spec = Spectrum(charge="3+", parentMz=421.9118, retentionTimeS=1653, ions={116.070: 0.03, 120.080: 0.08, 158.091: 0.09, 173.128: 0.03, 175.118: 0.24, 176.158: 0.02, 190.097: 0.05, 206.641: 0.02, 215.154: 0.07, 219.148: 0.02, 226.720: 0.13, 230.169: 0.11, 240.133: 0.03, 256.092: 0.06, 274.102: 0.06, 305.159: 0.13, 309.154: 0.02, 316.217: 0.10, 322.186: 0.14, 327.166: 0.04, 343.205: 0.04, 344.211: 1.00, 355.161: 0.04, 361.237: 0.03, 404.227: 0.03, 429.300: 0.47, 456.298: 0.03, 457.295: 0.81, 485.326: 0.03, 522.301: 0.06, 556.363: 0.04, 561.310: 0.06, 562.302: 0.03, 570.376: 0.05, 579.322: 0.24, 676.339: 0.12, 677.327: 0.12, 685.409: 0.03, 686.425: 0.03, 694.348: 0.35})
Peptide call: [+229.1629]-NILDGTVFR, 99%
Mods: a TMT 6/10/11-plex tag on the N-terminus
Chemical formula: C54[13C]4H95N14[15N]O16
Precursor mass error: -4.0 ppm
Explained intensity: 85%
Bonds covered: 7 of 8
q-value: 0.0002
Precursor neutral mass: 1262.714 Da
Stretches of unproven order: T6-V7
Labelled peaks: 120.080 = imm F, 158.091 = y1-NH3, 175.118 = y1, 230.169 = cleaved tag, 256.092 = int DGT-H2O, 274.102 = int DGT, 305.159 = y2-NH3, 316.217 = a1, 322.186 = y2, 344.211 = b1, 429.300 = a2, 457.295 = b2, 522.301 = y4, 561.310 = y5-H2O, 570.376 = b3, 579.322 = y5, 676.339 = y6-H2O, 677.327 = y6-NH3, 685.409 = b4, 694.348 = y6

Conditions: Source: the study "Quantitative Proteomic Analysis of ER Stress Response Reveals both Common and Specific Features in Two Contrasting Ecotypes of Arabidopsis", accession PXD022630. Biological source: Arabidopsis thaliana. The sample: material: whole seedlings. Proteins were proteolysed with trypsin. These are HCD spectra acquired on Q Exactive.